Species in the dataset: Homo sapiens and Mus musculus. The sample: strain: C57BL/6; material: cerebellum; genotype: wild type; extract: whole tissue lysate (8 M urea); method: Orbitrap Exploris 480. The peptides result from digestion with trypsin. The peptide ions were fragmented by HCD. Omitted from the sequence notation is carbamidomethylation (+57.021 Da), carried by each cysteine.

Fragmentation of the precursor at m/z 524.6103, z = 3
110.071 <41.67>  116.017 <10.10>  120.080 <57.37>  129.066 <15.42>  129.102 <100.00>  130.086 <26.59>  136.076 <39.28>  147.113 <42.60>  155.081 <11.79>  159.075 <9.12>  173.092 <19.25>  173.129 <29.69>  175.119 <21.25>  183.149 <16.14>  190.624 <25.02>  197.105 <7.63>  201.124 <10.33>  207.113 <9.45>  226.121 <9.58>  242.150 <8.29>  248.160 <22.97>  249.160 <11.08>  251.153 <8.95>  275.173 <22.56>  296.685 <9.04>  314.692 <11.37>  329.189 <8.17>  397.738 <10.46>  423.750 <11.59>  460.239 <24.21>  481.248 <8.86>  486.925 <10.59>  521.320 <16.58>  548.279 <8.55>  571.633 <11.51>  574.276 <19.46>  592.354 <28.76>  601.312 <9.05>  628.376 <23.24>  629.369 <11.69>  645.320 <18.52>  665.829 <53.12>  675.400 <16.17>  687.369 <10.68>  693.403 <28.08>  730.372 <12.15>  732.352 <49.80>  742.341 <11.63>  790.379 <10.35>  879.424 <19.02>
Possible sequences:
1) GRPPIATFSANPDTK (confidence 99%)
Modified residues: none
Chemical formula: C69H110N20O22
Calculated mass: 1570.8104 Da
Mass error: -0.8 ppm
Intensity explained: 49%
Bonds covered: 8 of 14
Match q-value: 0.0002
Residues the ladder does not order: G1-I5, A10-N11, P12-D13
Explained peaks: immonium F = 120.08, y1-H2O = 129.10, y1-NH3 = 130.09, y1 = 147.11, int SA = 159.08, y3-H2O++ = 173.09, b2-NH3 = 197.11, y2 = 248.16, b6++ = 296.69, y4 = 460.24, b5 = 521.32, b11-NH3++ = 548.28, b6 = 592.35, y6 = 645.32, b7-H2O = 675.40, b7 = 693.40, y7 = 732.35, y8 = 879.42